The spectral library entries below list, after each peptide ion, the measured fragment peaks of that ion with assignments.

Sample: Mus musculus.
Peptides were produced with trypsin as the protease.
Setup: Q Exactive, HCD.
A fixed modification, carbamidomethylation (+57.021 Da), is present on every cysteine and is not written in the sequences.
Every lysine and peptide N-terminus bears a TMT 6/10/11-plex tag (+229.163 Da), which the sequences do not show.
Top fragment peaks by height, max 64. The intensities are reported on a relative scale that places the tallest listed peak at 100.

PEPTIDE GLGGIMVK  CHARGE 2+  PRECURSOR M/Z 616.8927
102.06	3	?
104.05	2	imm(M)
110.07	8	?
120.08	3	?
136.08	6	?
159.09	2	?
173.15	6	?
175.12	6	?
175.16	4	?
176.16	5	?
186.15	6	?
188.16	8	?
228.13	3	LGG internal
230.17	100	tag ion
248.18	10	?
259.20	8	a1
287.19	31	b1
291.17	2	?
315.26	3	?
336.59	2	?
337.48	2	?
343.25	6	?
359.17	2	GGIM internal
372.28	20	a2
376.28	51	y1
400.28	18	b2
401.23	2	?
456.34	5	?
457.30	11	b3
458.04	2	?
459.23	2	?
475.34	20	y2
486.32	3	a4
514.32	26	b4
584.85	7	?
599.41	21	a5
606.38	26	y3
607.89	4	p-H2O^2
627.40	34	b5
659.38	2	?
659.76	2	?
663.39	3	?
664.39	3	?
672.38	3	?
719.47	4	y4
730.45	5	a6
758.44	41	b6
776.49	9	y5
777.47	2	?
829.51	6	a7
833.51	23	y6
857.51	20	b7
874.53	2	?
875.52	7	?
890.55	3	?
946.59	7	y7
1003.62	13	?
1030.58	3	?
1057.64	3	?
1060.64	4	?
1074.65	24	?
1075.65	41	?
1077.66	29	?
1078.66	32	?
Confidence: 99%

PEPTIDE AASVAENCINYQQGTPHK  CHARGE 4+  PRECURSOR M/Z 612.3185
101.07	14	imm(Q)
102.06	26	imm(E)
116.02	5	?
132.08	15	?
133.04	28	imm(C(cam))
136.08	29	imm(Y)
181.10	6	?
184.07	7	?
201.09	15	AE internal
226.08	14	EN-H2O internal
228.13	10	IN internal
230.17	44	tag ion
235.12	6	PH internal
240.10	6	?
244.09	7	EN internal
246.13	13	?
250.12	19	NY-CO internal
257.12	5	QQ internal
257.17	16	y2^2
275.08	10	NC internal
278.11	9	NY internal
292.13	10	YQ internal
295.10	5	?
301.21	11	b1
305.70	26	y3^2
315.19	5	?
363.17	5	?
372.24	18	b2
375.73	5	y5-H2O^2
376.27	57	y1
388.16	8	NCI internal
406.17	10	NYQ internal
431.28	5	a3
439.75	5	y6-H2O^2
440.25	9	y6-NH3^2
441.27	12	b3-H2O
459.28	62	b3
471.25	8	?
487.31	12	?
495.27	5	?
503.78	10	y7-H2O^2
504.28	12	y7-NH3^2
513.33	26	y2
516.75	15	?
530.35	18	a4
540.33	16	b4-H2O
558.34	82	b4
594.32	8	y8^2
610.39	100	y3
629.38	73	b5
642.83	5	y9-NH3^2
651.34	10	y9^2
655.93	6	?
711.43	6	y4
730.43	6	a6
750.44	6	y5-H2O
757.48	8	?
758.42	41	b6
763.82	7	?
768.45	26	y5
872.47	14	b7
879.49	11	y6-NH3
896.51	5	y6
941.49	11	?
Confidence: 99%

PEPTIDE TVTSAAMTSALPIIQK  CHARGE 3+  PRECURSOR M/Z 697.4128
101.07	6	imm(Q)
102.06	7	?
104.05	54	imm(M)
110.07	16	?
112.09	6	?
115.09	6	?
120.08	34	?
133.04	11	?
136.08	26	?
157.13	6	?
171.08	11	?
173.15	6	?
175.12	15	?
183.15	37	LP-CO internal
211.14	28	LP internal
215.08	6	?
230.11	9	SAA internal
230.17	100	tag ion
235.11	7	?
248.18	63	?
255.14	10	?
284.11	8	?
301.24	19	?
315.26	7	?
329.24	19	?
336.20	11	?
343.25	12	?
345.20	15	?
376.28	48	y1
380.72	25	?
414.28	9	y5^2
430.24	9	?
430.29	6	b2
473.33	10	?
487.31	7	y2-NH3
496.77	6	?
503.28	19	?
504.33	39	y2
522.27	14	?
531.28	6	?
531.33	6	b3
562.32	8	?
604.36	8	?
617.42	42	y3
618.37	12	b4
666.35	14	?
675.40	9	?
675.71	7	?
676.04	22	?
689.40	37	b5
730.50	10	y4
760.44	100	b6
765.42	9	?
827.55	72	y5
836.45	6	?
848.95	6	?
849.45	15	?
891.48	19	b7
1049.56	11	?
1061.55	8	b9-H2O
1079.56	6	b9
1132.58	8	b10-H2O
1150.60	6	b10
1198.60	6	?
Confidence: 98%